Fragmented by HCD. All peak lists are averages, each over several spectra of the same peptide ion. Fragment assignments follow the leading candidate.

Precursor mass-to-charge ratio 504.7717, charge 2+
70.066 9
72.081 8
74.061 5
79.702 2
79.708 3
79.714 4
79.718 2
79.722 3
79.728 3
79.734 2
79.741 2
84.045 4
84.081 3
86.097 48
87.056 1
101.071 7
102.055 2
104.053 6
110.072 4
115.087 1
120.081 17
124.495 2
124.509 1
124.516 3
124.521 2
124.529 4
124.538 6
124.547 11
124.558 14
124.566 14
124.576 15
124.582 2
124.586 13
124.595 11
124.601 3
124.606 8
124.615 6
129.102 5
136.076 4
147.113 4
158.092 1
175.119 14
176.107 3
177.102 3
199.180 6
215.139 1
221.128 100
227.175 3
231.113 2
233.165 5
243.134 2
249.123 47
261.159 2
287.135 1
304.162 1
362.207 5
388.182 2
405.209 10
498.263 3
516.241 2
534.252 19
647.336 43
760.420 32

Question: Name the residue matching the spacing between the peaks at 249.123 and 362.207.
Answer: Gap: 113.084 | Match: leucine or isoleucine (L/I) | Residue mass: 113.084

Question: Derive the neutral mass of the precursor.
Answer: The value is 1007.529 Da, the product of (m/z − 1.00728) and 2.

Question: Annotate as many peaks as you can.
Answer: 175.12 (y1 +R), 304.16 (y2 +E), 405.21 (y3 +T), 534.25 (y4 +E), 647.34 (y5 +L), 760.42 (y6 +I), 249.12 (b2 +TF), 362.21 (b3 +I), 158.09 (y1-NH3), 287.14 (y2-NH3), 388.18 (y3-NH3), 516.24 (y4-H2O), 231.11 (b2-H2O), 74.06 (a1), 221.13 (a2), 199.18 (int. IL-CO), 215.14 (int. LE-CO), 227.18 (int. IL), 233.17 (int. FI-CO), 243.13 (int. LE), 261.16 (int. FI), 84.05 (imm. E-H2O), 86.10 (imm. L/I), 102.06 (imm. E), 120.08 (imm. F)

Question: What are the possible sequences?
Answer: TFILETER (confident)